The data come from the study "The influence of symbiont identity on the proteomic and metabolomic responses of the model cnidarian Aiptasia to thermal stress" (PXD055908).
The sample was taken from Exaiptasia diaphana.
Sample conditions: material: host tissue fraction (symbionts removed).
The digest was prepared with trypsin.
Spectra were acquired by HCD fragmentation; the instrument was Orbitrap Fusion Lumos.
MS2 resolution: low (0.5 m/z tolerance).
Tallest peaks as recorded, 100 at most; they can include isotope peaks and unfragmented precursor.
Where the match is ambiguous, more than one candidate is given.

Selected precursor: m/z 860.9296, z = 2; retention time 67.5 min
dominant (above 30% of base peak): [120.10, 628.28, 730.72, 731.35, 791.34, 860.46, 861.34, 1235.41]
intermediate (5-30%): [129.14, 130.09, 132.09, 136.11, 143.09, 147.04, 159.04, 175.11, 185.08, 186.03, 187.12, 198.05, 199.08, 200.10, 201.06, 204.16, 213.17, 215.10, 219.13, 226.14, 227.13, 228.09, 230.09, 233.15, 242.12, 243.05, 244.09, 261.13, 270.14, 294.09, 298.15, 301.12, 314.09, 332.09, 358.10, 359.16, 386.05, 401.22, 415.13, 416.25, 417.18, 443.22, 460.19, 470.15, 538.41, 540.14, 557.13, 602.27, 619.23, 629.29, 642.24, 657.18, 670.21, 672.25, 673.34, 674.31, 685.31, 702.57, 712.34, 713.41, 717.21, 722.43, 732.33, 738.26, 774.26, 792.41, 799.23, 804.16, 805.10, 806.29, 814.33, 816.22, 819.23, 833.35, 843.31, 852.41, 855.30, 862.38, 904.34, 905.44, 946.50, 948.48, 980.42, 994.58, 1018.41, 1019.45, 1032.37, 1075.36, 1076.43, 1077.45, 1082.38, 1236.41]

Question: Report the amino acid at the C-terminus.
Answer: Arginine [R].

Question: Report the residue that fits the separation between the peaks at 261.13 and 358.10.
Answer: Peak-to-peak difference 96.97; matches proline (P), residue mass 97.05.

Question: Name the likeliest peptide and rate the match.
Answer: LFPQC(+57.02)GNLYPDGLAR
Chance of being right: 0.99

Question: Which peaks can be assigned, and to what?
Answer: 120.10 is F immonium | 136.11 is Y immonium | 175.11 is y1 | 233.15 is a2 | 261.13 is b2 | 358.10 is b3 | 359.16 is y3 | 416.25 is y4 | 417.18 is y4 13C | 538.41 is y10²⁺ | 628.28 is y6 | 685.31 is b6-H2O | 730.72 is y13²⁺ | 791.34 is y7 | 792.41 is y7 13C | 799.23 is b7-H2O | 904.34 is y8 | 1018.41 is y9 | 1075.36 is y10 | 1235.41 is y11 | 1236.41 is y11 13C

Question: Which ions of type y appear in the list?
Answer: y1, y3, y4, y6, y7, y8, y9, y10, y11 and y13.

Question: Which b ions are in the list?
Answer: b2 and b3.

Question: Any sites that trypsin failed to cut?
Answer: Missed cleavages: none.

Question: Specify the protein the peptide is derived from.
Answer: V-type proton ATPase subunit (A0A913WS58), residues 245 to 259.